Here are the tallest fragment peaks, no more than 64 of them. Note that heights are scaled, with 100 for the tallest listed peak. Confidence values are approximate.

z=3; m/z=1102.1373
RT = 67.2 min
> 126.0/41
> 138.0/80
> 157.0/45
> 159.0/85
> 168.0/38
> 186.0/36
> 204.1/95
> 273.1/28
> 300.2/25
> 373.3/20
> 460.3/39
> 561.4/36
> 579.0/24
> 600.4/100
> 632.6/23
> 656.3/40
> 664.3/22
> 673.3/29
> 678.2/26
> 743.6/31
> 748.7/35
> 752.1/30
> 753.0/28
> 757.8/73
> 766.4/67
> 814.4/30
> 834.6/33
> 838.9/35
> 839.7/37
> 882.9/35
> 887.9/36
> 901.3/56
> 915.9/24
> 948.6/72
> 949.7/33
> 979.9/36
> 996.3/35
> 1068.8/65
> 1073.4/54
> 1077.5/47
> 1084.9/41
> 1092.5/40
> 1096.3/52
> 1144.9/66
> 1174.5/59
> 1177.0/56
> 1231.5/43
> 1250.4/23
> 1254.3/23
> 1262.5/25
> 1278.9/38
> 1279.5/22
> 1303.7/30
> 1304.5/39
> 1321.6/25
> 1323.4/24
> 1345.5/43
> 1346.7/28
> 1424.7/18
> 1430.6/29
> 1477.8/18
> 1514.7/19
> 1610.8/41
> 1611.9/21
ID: QDRENEEGDTGNWYSSDEDEGGSSVTSILK
Reliability: 0.99
Modifications: none; Calculated mass: 3303.3923 Da; Error: -0.7 ppm; Matched intensity: 39%; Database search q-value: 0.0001; Protein's organism: Mus musculus; Observed mass: 3303.390 Da; Stretches of unproven order: Q1-E7, G8-D9, S15-D17, E18-D19, S24-V25, I28-K30
Peak assignments: {"immonium W": 159.0, "y3": 373.3, "y4": 460.3, "y5": 561.4, "b12-H2O^2+": 664.3, "b12^2+": 673.3, "b13^2+": 766.4, "y8": 834.6, "y17^2+": 887.9, "b7": 901.3, "y10": 948.6, "y10 iso1": 949.7, "b9": 1073.4, "y11": 1077.5, "prec-H2O^3+": 1096.3, "b10": 1174.5, "b11": 1231.5, "b23^2+": 1279.5, "y13": 1321.6, "b24^2+ or y25-NH3^2+": 1323.4, "b12": 1345.5, "b12 iso1": 1346.7, "y16": 1610.8, "y16 iso1": 1611.9}

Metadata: Origin (species): Mus musculus. The study seeks binding partners of the synaptic protein CTNND2 (delta-catenin) in developing synapses. Synaptic membrane fractions from postnatal day 15 mouse brains were immunoprecipitated with an anti-CTNND2 antibody or control rabbit IgG, and the bound proteins were identified by LC-MS/MS. Experimental condition: strain: Swiss; material: brain synaptic membrane fraction; time: postnatal day 15. The proteins underwent trypsin digestion. Instrument and fragmentation method: Orbitrap Fusion, HCD. The fragment scans are low resolution (about ±0.5 m/z).